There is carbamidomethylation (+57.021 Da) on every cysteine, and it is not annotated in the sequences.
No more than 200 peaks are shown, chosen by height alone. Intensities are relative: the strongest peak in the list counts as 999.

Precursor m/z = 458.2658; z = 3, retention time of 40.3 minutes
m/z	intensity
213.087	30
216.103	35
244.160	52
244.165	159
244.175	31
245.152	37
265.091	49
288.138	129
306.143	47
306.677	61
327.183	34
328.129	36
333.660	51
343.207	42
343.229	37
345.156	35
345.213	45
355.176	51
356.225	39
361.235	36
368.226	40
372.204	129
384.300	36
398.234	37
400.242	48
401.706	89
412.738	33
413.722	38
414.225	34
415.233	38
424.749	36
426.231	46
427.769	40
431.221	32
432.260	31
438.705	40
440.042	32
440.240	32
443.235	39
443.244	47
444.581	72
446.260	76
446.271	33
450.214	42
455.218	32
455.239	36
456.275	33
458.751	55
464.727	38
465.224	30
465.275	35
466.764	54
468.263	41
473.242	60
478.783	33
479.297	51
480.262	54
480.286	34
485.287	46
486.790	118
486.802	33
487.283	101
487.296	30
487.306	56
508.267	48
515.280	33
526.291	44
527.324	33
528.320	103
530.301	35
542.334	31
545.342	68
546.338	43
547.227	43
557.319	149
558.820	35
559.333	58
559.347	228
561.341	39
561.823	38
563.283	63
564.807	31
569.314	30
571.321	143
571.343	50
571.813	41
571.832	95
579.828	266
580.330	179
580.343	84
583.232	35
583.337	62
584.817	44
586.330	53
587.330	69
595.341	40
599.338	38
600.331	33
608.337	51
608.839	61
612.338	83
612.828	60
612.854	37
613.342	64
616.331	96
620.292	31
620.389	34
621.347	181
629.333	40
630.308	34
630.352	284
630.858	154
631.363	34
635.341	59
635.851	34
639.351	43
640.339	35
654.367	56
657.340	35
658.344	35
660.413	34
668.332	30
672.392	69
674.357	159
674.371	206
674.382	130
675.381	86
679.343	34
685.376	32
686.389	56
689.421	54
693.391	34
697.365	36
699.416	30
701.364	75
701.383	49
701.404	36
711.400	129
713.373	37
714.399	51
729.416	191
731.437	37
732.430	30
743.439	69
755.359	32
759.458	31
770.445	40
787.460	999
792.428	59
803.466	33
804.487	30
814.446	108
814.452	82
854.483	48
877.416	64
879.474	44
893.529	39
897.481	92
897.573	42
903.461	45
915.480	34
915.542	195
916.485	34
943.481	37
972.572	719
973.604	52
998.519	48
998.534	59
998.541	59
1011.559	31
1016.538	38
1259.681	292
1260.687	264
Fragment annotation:
y2 +PK 244.17
y3 +T 345.21
y4 +T 446.26
y5 +I 559.35
y6 +D 674.37
y7 +L 787.46
y8 +K 915.54
y9 +G 972.57
y9 2+ 486.79
y10 2+ +W 579.83
y11 2+ +T 630.35
b5 586.33
b6 +L 699.42
b7 +D 814.45
y6-NH3 657.34
y10-NH3 2+ 571.32
y11-H2O 2+ 621.35
b5-NH3 569.31
b9-NH3 1011.56
internal TWG 345.16
internal WGK 372.20
internal WGKL 485.29
y9 2+ isotope 487.30
y10 2+ isotope 580.33
y11 2+ isotope 630.86
y11 2+ 2nd isotope 631.36
y6 isotope 675.38
Proposed sequence: ITWGKLDITTPK
Est. probability: 99%
PTMs: none
Chemical formula: C64H105N15O18
Explained intensity: 37%
Bonds covered: 10 of 11
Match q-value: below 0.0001
Measured neutral mass: 1371.776 Da

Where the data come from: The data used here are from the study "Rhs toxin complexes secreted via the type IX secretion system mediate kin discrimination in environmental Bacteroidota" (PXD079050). The sample material stems from Chryseobacterium nematophagum. Conditions of this sample: material: culture supernatant (secreted proteins); genotype: wild type; time: overnight culture; extract: TCA precipitation. The protease used was trypsin. Instrument used: timsTOF HT.